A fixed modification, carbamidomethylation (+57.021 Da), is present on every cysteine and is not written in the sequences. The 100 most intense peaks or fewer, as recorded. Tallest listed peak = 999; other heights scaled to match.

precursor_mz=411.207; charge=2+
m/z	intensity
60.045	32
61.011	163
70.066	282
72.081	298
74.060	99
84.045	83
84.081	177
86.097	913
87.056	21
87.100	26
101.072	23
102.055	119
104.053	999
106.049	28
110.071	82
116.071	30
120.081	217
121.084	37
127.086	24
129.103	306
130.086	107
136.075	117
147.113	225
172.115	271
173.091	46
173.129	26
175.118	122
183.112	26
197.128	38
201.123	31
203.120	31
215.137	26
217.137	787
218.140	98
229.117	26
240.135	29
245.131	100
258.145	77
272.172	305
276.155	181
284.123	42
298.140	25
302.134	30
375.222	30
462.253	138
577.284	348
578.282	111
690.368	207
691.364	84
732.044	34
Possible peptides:
- MLDSVEK, 99%
PTMs: none
Elemental formula: C34H60N8O13S
Theoretical neutral mass: 820.4001 Da
Explained intensity: 72%
Bonds covered: 6 of 6
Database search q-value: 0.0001
Source protein: Nck-associated protein 1-like (NCKAP1L, P55160)
Protein positions: 524-530
Species: Homo sapiens
Measured neutral mass: 820.399 Da
Stretches of unproven order: none
Peak assignments: imm(S) 60.045, imm(V) 72.081, imm(E-H2O) 84.045, imm(K-NH3) 84.081, imm(L/I) 86.097, imm(L/I) iso1 87.100, imm(E) 102.055, imm(M) 104.053, y1-H2O 129.103, y1-NH3 130.086, y1 147.113, internal LD-CO 201.123, a2 217.137, a2 iso1 218.140, internal LD 229.117, b2 245.131, y2-H2O 258.145, y2 276.155, internal DSV-H2O 284.123, internal DSV 302.134, y3 375.222, y4 462.253, y5 577.284, y5 iso1 578.282, y6 690.368

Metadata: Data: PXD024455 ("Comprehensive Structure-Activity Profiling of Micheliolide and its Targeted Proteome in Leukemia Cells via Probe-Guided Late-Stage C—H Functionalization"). The specimen is from Homo sapiens. Conditions of this sample: strain: M9-ENL1; material: cell lysate; extract: neutravidin pull-down with biotinylated micheliolide probe. Digestion enzyme: trypsin. Spectra were recorded on Q Exactive Plus using HCD fragmentation.